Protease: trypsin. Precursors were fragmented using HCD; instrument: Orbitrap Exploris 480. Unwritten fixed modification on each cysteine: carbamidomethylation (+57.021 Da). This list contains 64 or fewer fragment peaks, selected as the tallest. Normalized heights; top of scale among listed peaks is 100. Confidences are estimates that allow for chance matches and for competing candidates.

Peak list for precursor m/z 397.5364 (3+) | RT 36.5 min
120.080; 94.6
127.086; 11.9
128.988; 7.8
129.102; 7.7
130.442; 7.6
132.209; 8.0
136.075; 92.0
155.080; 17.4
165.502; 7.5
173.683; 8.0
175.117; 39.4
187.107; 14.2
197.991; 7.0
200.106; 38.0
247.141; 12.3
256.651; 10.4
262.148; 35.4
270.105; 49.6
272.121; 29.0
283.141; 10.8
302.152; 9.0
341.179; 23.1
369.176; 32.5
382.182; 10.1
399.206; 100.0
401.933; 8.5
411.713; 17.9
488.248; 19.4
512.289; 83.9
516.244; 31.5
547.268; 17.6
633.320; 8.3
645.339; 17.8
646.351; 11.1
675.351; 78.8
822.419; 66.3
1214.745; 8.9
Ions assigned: {"y1 +R": 175.117, "y2 +S": 262.148, "y3 +H": 399.206, "y3++": 200.106, "y4 +L": 512.289, "y4++": 256.651, "y5 +Y": 675.351, "y6 +F": 822.419, "y6++": 411.713, "y9++ +GDV": 547.268, "b2 +PG": 155.080, "b3 +D": 270.105, "b4 +V": 369.176, "b5 +F": 516.244, "y3-NH3": 382.182, "a2": 127.086, "a4": 341.179, "a5": 488.248, "int. VF": 247.141, "int. GDV": 272.121, "F immonium": 120.080, "Y immonium": 136.075}
Likeliest peptide: PGDVFYLHSR (prob. 99%)
Modifications: none | Formula: C55H79N15O15 | Theoretical neutral mass: 1189.5880 Da | Error: -0.5 ppm | Bonds covered: 9 of 9 | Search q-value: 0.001 | From protein: ATP synthase F(1) complex subunit alpha, mitochondrial (ATP5F1A, P25705) | Residues: 338-347 | Organism: Homo sapiens | Precursor neutral mass: 1189.587 Da